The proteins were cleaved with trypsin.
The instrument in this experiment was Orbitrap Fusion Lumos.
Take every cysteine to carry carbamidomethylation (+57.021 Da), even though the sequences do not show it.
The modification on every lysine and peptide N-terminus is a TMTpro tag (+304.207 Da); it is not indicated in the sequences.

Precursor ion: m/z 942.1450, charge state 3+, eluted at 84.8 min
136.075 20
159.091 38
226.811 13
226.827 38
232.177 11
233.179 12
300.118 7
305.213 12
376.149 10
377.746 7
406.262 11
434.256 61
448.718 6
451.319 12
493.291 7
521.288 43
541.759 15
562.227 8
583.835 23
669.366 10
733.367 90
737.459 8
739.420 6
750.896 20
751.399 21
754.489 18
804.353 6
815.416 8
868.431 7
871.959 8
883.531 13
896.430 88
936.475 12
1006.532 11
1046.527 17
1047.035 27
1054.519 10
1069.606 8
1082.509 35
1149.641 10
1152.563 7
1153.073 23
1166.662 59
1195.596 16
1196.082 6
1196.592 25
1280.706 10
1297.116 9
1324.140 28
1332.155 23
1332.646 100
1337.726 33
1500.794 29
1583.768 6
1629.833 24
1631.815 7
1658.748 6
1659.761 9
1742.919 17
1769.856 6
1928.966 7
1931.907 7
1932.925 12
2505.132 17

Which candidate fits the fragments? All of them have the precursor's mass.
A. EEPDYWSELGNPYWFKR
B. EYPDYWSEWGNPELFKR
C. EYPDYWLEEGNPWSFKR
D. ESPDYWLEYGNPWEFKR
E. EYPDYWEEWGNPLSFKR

Pick D, ESPDYWLEYGNPWEFKR. b and y ions that find a matching peak: 4 for A, 4 for B, 4 for C, 25 for D and 5 for E.

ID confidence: 99%
Ions assigned:
| m/z | ion |
|---|---|
| 754.489 | y3 |
| 377.746 | y3^2+ |
| 883.531 | y4 |
| 1069.606 | y5 |
| 1166.662 | y6 |
| 583.835 | y6^2+ |
| 1280.706 | y7 |
| 1337.726 | y8 |
| 669.366 | y8^2+ |
| 1500.794 | y9 |
| 750.896 | y9^2+ |
| 1629.833 | y10 |
| 815.416 | y10^2+ |
| 1742.919 | y11 |
| 871.959 | y11^2+ |
| 1046.527 | y13^2+ |
| 1152.563 | y15^2+ |
| 1196.082 | y16^2+ |
| 434.256 | b1 |
| 521.288 | b2 |
| 733.367 | b4 |
| 896.430 | b5 |
| 1082.509 | b6 |
| 1195.596 | b7 |
| 1658.748 | b11 |
| 737.459 | y3-17 |
| 1149.641 | y6-17 |
| 406.262 | a1 |
| 493.291 | a2 |
| 868.431 | a5 |
| 1054.519 | a6 |
| 936.475 | prec-17^3+ |
| 300.118 | int SPD |
| 376.149 | int PDY |
| 562.227 | int PDYW |
| 804.353 | int PDYWLE |
| 136.075 | imm(Y) |
| 159.091 | imm(W) |
| 305.213 | whole tag |
| 751.399 | y9^2+ isotope |
| 1047.035 | y13^2+ isotope |
| 1659.761 | b11 isotope |